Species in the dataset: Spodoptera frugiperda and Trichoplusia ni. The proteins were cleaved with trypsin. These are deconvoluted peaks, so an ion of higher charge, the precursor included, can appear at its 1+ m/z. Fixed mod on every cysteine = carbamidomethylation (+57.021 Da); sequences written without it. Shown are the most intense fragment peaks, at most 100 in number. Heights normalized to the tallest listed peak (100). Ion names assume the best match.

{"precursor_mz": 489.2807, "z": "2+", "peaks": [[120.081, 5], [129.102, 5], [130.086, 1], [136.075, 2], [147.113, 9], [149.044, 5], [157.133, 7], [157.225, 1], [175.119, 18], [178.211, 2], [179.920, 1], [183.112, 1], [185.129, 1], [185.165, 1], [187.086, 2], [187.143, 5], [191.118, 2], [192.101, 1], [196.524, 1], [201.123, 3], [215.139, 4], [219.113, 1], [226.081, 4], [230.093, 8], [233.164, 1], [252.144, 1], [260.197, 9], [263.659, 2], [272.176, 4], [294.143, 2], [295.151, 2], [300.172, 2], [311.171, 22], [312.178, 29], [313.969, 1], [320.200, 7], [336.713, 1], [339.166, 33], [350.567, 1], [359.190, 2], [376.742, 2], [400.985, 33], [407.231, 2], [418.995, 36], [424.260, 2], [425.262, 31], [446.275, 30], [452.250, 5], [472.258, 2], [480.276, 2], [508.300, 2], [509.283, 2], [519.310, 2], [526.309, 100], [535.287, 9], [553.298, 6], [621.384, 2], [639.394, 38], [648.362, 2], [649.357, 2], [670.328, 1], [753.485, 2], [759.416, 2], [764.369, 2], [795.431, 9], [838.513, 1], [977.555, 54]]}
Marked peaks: y1 (175.119), internal-LT-CO (187.143), internal-LT (215.139), b2 (226.081), y4++ (263.659), y2-NH3 (295.151), a3 (311.171), y2 (312.178), y5++ (320.200), b3 (339.166), y6++ (376.742), y3 (425.262), b4 (452.250), precursor-H2O++ (480.276), y4-H2O (508.300), y4-NH3 (509.283), y4 (526.309), b5-H2O (535.287), b5 (553.298), y5-H2O (621.384), y5 (639.394), b6-NH3 (649.357), precursor (977.555)
Best candidate: (pyro)-QNLLTIHR
Estimated probability: 75%
Other candidates: (pyro)-QNLITIHR [25%]
Observed mass: 976.547 Da